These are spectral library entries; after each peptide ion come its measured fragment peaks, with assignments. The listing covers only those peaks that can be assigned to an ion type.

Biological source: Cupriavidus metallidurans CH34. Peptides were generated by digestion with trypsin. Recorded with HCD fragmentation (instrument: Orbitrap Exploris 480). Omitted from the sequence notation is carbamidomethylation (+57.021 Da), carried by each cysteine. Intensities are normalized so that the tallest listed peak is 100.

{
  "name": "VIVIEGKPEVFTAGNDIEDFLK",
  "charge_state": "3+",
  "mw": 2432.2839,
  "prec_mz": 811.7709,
  "moz": [185.16, 186.12, 187.07, 199.11, 201.12, 213.16, 215.14, 227.10, 229.12, 233.16, 243.13, 260.20, 261.16, 297.16, 300.16, 312.23, 315.16, 326.17, 342.20, 407.26, 473.24, 522.29, 651.33, 764.42, 879.43, 993.49, 996.49, 1050.51, 1052.53, 1121.54, 1222.59, 1223.58, 1369.66, 1677.81, 1694.84],
  "rel_int": [100.0, 19.8, 3.5, 3.4, 5.3, 76.1, 3.8, 7.2, 3.9, 4.9, 5.1, 5.0, 3.8, 8.2, 3.9, 18.5, 9.5, 9.3, 6.2, 7.2, 4.2, 7.7, 9.4, 8.7, 4.1, 4.7, 3.6, 21.0, 3.7, 16.1, 9.6, 9.9, 7.2, 3.7, 18.8],
  "assignment": ["a2+", "int. GK", "int. EG", "int. PE-CO", "int. EV-CO", "b2+", "int. IE-CO", "int. PE", "int. EV", "int. FL-CO", "int. IE", "y2+", "int. FL", "int. EGK-H2O", "int. IEG", "b3+", "int. EGK", "y5++", "int. VIE", "y3+", "int. PEVF", "y4+", "y5+", "y6+", "y7+", "y8+", "y18-NH3++", "y9+", "y19-H2O++", "y10+", "y11+", "y11+ M+1", "y12+", "y15-NH3+", "y15+"]
}
Confidence: 0.99

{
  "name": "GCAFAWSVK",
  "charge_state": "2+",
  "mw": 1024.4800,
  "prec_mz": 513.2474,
  "moz": [120.08, 129.10, 130.09, 147.11, 159.09, 190.06, 218.06, 246.18, 289.10, 290.15, 327.15, 333.21, 345.15, 519.29, 590.33, 737.40, 790.42, 808.43],
  "rel_int": [100.0, 20.4, 9.1, 22.7, 24.5, 13.7, 34.4, 9.7, 8.1, 6.9, 5.0, 21.9, 4.8, 14.3, 20.1, 22.0, 19.7, 29.0],
  "assignment": ["immonium F", "y1-H2O+", "y1-NH3+", "y1+", "immonium W", "a2+", "b2+", "y2+", "b3+", "int. AFA", "int. AWS-H2O", "y3+", "int. AWS", "y4+", "y5+", "y6+", "y7-H2O+", "y7+"]
}
Confidence: 0.99

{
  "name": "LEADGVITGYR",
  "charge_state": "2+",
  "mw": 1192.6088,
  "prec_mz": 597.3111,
  "moz": [136.08, 159.08, 175.12, 187.07, 215.14, 243.13, 244.09, 314.17, 378.18, 395.20, 479.22, 496.25, 609.34, 708.40, 765.43, 880.45, 951.49, 1080.54],
  "rel_int": [36.7, 5.3, 35.2, 6.3, 100.0, 62.6, 5.7, 5.3, 5.3, 9.9, 8.1, 32.9, 53.2, 10.5, 56.7, 35.8, 96.7, 21.9],
  "assignment": ["immonium Y", "int. TG", "y1+", "int. AD", "a2+", "b2+", "int. ADG", "b3+", "y3-NH3+", "y3+", "y4-NH3+", "y4+", "y5+", "y6+", "y7+", "y8+", "y9+", "y10+"]
}
Confidence: 0.99

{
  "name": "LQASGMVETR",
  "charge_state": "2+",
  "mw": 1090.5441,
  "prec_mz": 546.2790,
  "moz": [158.09, 175.12, 200.10, 214.15, 225.12, 231.10, 242.15, 276.17, 313.19, 405.21, 480.73, 635.32, 692.34, 779.37, 832.40, 850.41, 961.44, 978.46],
  "rel_int": [11.1, 25.0, 4.9, 5.2, 18.8, 5.6, 41.7, 19.1, 4.5, 7.8, 11.3, 3.8, 16.8, 32.3, 4.2, 100.0, 15.3, 5.2],
  "assignment": ["y1-NH3+", "y1+", "int. QA", "a2+", "b2-NH3+", "int. ET", "b2+", "y2+", "b3+", "y3+", "y9-H2O++", "y5+", "y6+", "y7+", "y8-H2O+", "y8+", "y9-NH3+", "y9+"]
}
Confidence: 0.99